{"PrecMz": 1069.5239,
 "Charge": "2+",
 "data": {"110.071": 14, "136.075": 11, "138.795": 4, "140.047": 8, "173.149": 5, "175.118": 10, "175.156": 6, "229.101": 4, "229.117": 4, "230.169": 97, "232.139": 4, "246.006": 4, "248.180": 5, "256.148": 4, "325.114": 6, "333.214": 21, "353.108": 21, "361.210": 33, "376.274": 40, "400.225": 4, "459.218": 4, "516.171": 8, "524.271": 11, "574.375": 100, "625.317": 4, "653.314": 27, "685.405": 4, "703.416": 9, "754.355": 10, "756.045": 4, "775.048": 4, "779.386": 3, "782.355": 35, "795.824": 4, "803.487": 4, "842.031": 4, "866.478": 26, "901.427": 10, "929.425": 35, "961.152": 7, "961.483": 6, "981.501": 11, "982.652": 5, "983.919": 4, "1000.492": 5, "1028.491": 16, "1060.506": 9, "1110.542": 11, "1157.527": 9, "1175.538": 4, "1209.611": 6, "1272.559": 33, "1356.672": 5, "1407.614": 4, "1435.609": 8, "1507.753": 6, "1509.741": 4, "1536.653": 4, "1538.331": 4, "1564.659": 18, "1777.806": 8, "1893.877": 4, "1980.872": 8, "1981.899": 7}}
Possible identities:
1) (+229.16)-MYEEFVEDYEPTK(+229.16) - 0.99
Mods: a TMT 6/10/11-plex tag on the N-terminus and a TMT 6/10/11-plex tag on K13
Formula: C92[13C]8H146N16[15N]2O31S
Monoisotopic mass: 2137.0331 Da
Error: +0.1 ppm
Bonds covered: 11 of 12
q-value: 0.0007
Observed mass: 2137.033 Da
Residues the ladder does not order: P11-T12
Peak annotations: [(376.274, "y1"), (574.375, "y3"), (703.416, "y4"), (866.478, "y5"), (981.501, "y6"), (1110.542, "y7"), (1209.611, "y8"), (1356.672, "y9"), (1777.806, "y12"), (361.210, "b1"), (524.271, "b2"), (653.314, "b3"), (782.355, "b4"), (929.425, "b5"), (1028.491, "b6"), (1157.527, "b7"), (1272.559, "b8"), (1435.609, "b9"), (1564.659, "b10"), (685.405, "y4-H2O"), (333.214, "a1"), (625.317, "a3"), (754.355, "a4"), (901.427, "a5"), (1000.492, "a6"), (1060.506, "precursor-H2O(2+)"), (229.117, "internal VE"), (136.075, "Imm-Y"), (230.169, "intact tag")]

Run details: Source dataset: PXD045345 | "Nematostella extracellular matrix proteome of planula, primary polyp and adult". The sample derives from Nematostella vectensis. Digestion was done with trypsin. The peptides were measured on Q Exactive.